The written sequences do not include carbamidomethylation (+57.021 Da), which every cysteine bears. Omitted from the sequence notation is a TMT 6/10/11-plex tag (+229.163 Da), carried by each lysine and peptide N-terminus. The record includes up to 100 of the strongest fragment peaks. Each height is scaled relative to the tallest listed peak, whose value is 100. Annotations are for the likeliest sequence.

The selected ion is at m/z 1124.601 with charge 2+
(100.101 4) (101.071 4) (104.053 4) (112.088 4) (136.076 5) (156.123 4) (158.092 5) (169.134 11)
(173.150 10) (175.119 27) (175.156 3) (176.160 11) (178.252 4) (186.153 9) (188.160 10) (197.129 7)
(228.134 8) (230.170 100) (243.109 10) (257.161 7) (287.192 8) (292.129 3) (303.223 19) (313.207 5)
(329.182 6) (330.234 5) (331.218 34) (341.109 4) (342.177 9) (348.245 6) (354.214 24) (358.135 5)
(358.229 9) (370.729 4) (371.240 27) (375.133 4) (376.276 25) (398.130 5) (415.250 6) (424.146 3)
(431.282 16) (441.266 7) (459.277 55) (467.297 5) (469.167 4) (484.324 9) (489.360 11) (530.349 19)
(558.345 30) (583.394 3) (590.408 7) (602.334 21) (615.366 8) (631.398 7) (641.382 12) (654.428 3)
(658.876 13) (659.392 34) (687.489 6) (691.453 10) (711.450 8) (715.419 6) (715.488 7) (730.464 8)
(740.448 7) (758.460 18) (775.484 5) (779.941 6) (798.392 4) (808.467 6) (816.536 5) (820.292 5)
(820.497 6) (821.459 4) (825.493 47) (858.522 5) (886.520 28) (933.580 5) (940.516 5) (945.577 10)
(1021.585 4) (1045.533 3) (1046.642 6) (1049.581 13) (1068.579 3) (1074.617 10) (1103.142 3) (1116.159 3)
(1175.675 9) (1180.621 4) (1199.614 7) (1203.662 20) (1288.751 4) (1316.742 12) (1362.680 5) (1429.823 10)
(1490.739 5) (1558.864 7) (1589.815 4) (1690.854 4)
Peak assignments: y1 +R (175.119), y3 +PV (371.240), y4 +I (484.324), y5 +V (583.394), y6 +A (654.428), y7 +G (711.450), y8 +N (825.493), y9 +D (940.516), y10 +Q (1068.579), y11 +M (1199.614), y12 +Y (1362.680), y13 +Q (1490.739), y14 +V (1589.815), y15 +T (1690.854), b1 +T (331.218), b2 +Q (459.277), b3 +V (558.345), b4 +T (659.392), b5 +V (758.460), b6 +Q (886.520), b7 +Y (1049.581), b8 +M (1180.621), y1-NH3 (158.092), y2-NH3 (257.161), y3-NH3 (354.214), y4-NH3 (467.297), y8-NH3 (808.467), b2-H2O (441.266), b4-H2O (641.382), b5-H2O (740.448), a1 (303.223), a2 (431.282), a3 (530.349), a4 (631.398), a5 (730.464), a6 (858.522), a7 (1021.585), int. PV-CO (169.134), int. PV (197.129), int. QV (228.134), int. NGA (243.109), int. QY (292.129), int. QVT (329.182), int. NGAV (342.177), int. QDN (358.135), int. MQD (375.133), imm(Q) (101.071), imm(M) (104.053), imm(R-NH3) (112.088), imm(Y) (136.076), whole tag (230.170)
Best match: TQVTVQYMQDNGAVIPVR [0.99]
Molecular formula: C95[13C]4H163N26[15N]O30S
Backbone bonds with an ion: 16 of 17
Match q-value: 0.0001
Neutral mass: 2247.187 Da
Residues the ladder does not order: P16-V17

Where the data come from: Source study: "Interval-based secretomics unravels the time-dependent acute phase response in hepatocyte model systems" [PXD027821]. The sample material stems from Homo sapiens. Sample conditions: material: secretome (cell culture supernatant). For digestion, trypsin was used. MS used: Q Exactive.